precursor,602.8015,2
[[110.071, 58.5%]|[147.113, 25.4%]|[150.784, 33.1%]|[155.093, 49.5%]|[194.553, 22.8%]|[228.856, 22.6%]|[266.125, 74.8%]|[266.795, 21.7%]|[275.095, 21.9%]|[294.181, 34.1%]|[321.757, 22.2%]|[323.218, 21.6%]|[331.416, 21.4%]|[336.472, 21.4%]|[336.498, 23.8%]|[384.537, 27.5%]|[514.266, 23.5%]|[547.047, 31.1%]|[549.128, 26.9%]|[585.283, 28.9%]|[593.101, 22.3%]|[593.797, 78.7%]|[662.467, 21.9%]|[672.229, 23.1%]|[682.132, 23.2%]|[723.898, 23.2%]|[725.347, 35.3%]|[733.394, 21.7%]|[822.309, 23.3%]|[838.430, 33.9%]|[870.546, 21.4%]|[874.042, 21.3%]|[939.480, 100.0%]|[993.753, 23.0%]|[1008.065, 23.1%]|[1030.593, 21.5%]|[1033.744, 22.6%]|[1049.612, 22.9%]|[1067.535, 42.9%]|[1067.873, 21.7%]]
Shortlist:
* HQTLTSDQFK (almost certain)
Modified residues: none | Calculated mass: 1203.5884 Da | Share of listed intensity explained: 39% | From protein: Leucine aminopeptidase (CHLRE_13g585900v5, A0A2K3D0P6) | Location: 447-456 | Protein's organism: Chlamydomonas reinhardtii | Residues the ladder does not order: T5-Q8
Fragment annotation:
- 110.07: imm H
- 147.11: y1
- 266.13: b2
- 294.18: y2
- 593.80: precursor-H2O 2+
- 725.35: y6
- 838.43: y7
- 939.48: y8
- 1067.54: y9

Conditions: Sample origin: Chlamydomonas reinhardtii. Conditions of this sample: material: soluble secretome of mating gametes; extract: SDS-PAGE gel slice, tryptic digest. Digestion protease: trypsin. The data come from Orbitrap Fusion.